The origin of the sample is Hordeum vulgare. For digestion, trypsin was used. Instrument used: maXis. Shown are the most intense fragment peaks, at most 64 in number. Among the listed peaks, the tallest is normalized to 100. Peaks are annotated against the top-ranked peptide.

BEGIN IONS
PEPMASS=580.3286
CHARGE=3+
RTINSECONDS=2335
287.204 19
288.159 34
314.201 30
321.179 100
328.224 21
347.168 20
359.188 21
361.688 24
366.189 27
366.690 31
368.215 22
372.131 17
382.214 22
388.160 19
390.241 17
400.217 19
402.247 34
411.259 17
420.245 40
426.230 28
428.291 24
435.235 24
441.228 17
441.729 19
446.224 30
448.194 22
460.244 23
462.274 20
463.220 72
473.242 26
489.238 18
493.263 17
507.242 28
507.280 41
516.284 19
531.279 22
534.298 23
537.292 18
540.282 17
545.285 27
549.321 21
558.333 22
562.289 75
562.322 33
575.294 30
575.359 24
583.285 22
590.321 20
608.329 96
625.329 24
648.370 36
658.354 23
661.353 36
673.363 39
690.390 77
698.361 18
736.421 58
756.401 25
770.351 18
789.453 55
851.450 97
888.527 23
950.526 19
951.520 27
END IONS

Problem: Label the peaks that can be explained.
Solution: y3 (321.179), y4 (420.245), y5 (507.280), y6 (608.329), y7 (736.421), y8 (851.450), y8++ (426.230), y9 (950.526), y14++ (756.401), b4 (428.291), b5 (575.359), b6 (690.390), b7 (789.453), b8 (888.527), y6-H2O (590.321), y10-H2O++ (516.284), b4-NH3 (411.259), b5-NH3 (558.333), b6-NH3 (673.363), a3 (287.204), int TSV (288.159), int SLFD (463.220)

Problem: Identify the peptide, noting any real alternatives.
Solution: KVSLFDVVDKTSVSSK (high)